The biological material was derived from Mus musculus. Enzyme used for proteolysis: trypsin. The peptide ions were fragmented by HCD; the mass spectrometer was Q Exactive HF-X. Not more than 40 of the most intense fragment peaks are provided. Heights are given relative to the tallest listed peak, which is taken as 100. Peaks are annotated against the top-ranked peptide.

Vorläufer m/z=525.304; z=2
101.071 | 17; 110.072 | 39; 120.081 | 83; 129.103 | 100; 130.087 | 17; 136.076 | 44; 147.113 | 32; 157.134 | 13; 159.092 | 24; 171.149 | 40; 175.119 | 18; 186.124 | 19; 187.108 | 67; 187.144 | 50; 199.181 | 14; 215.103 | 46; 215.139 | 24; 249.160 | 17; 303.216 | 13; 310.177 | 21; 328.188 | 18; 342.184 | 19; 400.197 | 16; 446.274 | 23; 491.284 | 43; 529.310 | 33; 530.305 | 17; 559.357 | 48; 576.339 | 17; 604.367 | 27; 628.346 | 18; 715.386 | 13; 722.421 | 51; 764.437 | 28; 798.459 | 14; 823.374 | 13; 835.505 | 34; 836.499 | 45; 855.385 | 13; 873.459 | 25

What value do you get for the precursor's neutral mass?
Take the m/z, subtract 1.00728, multiply what remains by 2, and you get 1048.593 Da.

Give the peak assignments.
y1 +R = 175.119 | y4 +SAI = 446.274 | y5 +L = 559.357 | y6 +Y = 722.421 | y7 +L = 835.505 | b2 +DV = 215.103 | b3 +L = 328.188 | b3-H2O = 310.177 | a2 = 187.108 | immonium Y = 136.076

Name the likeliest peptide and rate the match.
* DVLYLSAIR (confidence 99%)

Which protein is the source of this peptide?
Ceramide transfer protein (Cert1, Q9EQG9), residues 505 to 513.

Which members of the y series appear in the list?
y1, y4, y5, y6 and y7.